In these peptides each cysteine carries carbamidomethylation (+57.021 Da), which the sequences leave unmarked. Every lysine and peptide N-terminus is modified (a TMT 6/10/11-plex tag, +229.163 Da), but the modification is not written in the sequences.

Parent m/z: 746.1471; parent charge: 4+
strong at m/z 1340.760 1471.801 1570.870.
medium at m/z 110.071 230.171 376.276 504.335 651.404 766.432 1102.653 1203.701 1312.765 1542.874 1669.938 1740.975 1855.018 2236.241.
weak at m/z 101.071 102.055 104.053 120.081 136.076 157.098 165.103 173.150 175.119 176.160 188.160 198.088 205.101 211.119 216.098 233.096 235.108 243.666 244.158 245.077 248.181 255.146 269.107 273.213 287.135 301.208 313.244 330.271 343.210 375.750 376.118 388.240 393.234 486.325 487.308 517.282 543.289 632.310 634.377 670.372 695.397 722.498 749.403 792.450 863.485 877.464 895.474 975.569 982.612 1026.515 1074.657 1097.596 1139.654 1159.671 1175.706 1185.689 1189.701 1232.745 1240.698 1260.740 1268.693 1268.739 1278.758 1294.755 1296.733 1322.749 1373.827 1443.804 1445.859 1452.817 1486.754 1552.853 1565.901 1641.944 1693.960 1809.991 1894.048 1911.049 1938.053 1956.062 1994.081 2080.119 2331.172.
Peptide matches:
1. ASEDLKTHMVVANTMEDFQK, probability 99%
Modified residues: only the fixed ones | Elemental formula: C121[13C]12H216N29[15N]3O40S2 | Monoisotopic mass: 2980.5607 Da | Matched intensity: 84% | Cleavages seen: 18 of 19 | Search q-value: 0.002 | From protein: Bifunctional glutamate/proline--tRNA ligase (EPRS1, P07814) | Protein positions: 1416-1435 | Protein's organism: Homo sapiens | Neutral mass: 2980.559 Da | Order not fixed by the main ion series: L5-K6
Fragment assignments: 101.071: Q immonium, 102.055: E immonium, 104.053: M immonium, 110.071: H immonium, 120.081: F immonium, 198.088: internal NT-H2O, 205.101: internal TM-CO, 216.098: internal NT, 230.171: tag ion, 233.096: internal TM, 244.158: y2-NH3++, 245.077: internal ED, 269.107: internal HM, 273.213: a1, 287.135: internal ANT, 301.208: b1, 376.118: internal MED, 376.276: y1, 388.240: b2, 486.325: y2-H2O, 487.308: y2-NH3, 504.335: y2, 517.282: b3, 632.310: b4, 634.377: y3-NH3, 651.404: y3, 749.403: y4-NH3, 766.432: y4, 877.464: y5-H2O, 895.474: y5, 1026.515: y6, 1074.657: a6, 1102.653: b6, 1175.706: a7, 1185.689: b7-H2O, 1203.701: b7, 1312.765: a8, 1322.749: b8-H2O, 1340.760: b8, 1443.804: a9, 1471.801: b9, 1542.874: a10, 1552.853: b10-H2O, 1570.870: b10, 1641.944: a11, 1669.938: b11, 1740.975: b12, 1855.018: b13, 1938.053: b14-H2O, 1956.062: b14, 2331.172: b17

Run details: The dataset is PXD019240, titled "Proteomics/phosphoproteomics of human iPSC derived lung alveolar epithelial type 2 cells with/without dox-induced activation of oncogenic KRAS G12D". The sample was obtained from Homo sapiens. Experimental condition: strain: iPSC line with NKX2-1 GFP and SFTPC tdTomato reporters; material: iPSC-derived alveolar epithelial type 2 cells; genotype: doxycycline-inducible KRAS G12D in AAVS1; extract: whole proteome; tmt mix: doxycycline vs vehicle. Enzyme: trypsin. Tandem mass spectra were obtained on Q Exactive HF-X. Where isotope peaks gave a fragment's charge, it was converted to its singly charged m/z.